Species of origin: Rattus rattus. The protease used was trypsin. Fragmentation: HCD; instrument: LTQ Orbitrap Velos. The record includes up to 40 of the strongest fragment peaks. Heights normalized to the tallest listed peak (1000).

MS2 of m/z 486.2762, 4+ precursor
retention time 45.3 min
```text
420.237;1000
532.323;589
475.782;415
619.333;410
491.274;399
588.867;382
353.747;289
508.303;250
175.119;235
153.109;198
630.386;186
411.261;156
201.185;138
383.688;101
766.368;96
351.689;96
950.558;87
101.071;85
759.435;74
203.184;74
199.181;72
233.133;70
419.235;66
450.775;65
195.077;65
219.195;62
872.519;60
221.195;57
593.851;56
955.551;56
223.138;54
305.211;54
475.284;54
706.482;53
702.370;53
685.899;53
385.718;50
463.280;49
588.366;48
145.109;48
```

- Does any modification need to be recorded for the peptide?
  Yes, namely an iTRAQ 8-plex tag on the N-terminus, oxidation on M4 and an iTRAQ 8-plex tag on K10.

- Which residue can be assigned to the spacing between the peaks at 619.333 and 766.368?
  The distance between the peaks is 147.035, which fits the residue mass of methionine (M) with oxidation, 147.035.

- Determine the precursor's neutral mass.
  Using (m/z − 1.00728) × 4, the mass is 1941.076 Da.

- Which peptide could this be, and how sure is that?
  (+304.21)-DAQM(+15.99)LIEDVK(+304.21)R
Confidence in the match: 99%
Next best: none found

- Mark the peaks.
  m/z 101.071: immonium Q
m/z 175.119: y1
m/z 305.211: intact tag
m/z 353.747: y3(2+)
m/z 411.261: y4(2+)
m/z 420.237: b1
m/z 463.280: a2
m/z 475.782: y5(2+)
m/z 491.274: b2
m/z 532.323: y6(2+)
m/z 588.867: y7(2+)
m/z 619.333: b3
m/z 702.370: b4-CH4SO
m/z 706.482: y3
m/z 766.368: b4
m/z 950.558: y5

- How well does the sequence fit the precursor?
  Error -3.0 ppm vs. calculated m/z 486.2776.

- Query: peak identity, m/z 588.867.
  Ion: y7(2+). m/z: 588.867. Corresponds to the last 7 residues (LIEDVKR), charge 2+.

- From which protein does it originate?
  SPT6 homolog, histone chaperone and transcription elongation factor (Supt6h, F1LR36, Rattus norvegicus), residues 856 to 866; number of other genes with the same peptide: 1.